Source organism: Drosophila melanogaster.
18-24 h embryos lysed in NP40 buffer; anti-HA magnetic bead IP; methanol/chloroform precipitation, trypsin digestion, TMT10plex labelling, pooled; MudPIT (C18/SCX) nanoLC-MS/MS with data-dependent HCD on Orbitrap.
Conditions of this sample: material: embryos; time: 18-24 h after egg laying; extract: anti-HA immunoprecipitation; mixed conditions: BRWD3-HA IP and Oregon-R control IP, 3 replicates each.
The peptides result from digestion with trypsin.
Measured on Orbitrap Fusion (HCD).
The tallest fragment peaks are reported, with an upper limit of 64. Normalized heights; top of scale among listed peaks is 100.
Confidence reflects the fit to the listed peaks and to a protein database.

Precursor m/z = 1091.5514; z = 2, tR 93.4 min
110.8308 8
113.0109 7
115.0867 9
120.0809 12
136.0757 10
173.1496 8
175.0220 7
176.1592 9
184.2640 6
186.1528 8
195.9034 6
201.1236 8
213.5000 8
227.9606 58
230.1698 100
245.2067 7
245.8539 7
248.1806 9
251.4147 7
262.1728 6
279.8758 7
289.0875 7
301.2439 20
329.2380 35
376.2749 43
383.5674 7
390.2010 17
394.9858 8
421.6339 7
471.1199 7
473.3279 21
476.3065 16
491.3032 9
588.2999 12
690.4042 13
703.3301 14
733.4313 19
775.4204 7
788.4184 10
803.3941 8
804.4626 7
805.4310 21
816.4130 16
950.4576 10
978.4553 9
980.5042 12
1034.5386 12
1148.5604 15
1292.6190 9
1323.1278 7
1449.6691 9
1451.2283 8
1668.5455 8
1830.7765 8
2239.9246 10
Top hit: [+229.1629]-VFVDDLDDWDLEDK[+229.1629]
Confidence in the match: 99%
PTMs: a TMT 6/10/11-plex tag on the N-terminus and a TMT 6/10/11-plex tag on K14
Elemental formula: C93[13C]8H150N18[15N]2O33
Calculated mass: 2181.0883 Da
Precursor mass error: -0.0 ppm
Share of listed intensity explained: 43%
Bond coverage: 8 of 13
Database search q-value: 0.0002
Source protein: DE-cadherin (shg, Q24298)
Protein positions: 860-873
Protein's organism: Drosophila melanogaster
Observed mass: 2181.088 Da
Stretches of unproven order: V3-D4, L6-D8, W9-D10, L11-E12
Peak identities: 120.0809 (imm F), 230.1698 (cleaved tag), 301.2439 (a1), 329.2380 (b1), 376.2749 (y1), 476.3065 (b2), 491.3032 (y2), 690.4042 (b4), 733.4313 (y4), 805.4310 (b5), 1034.5386 (y6), 1148.5604 (b8), 1449.6691 (b10)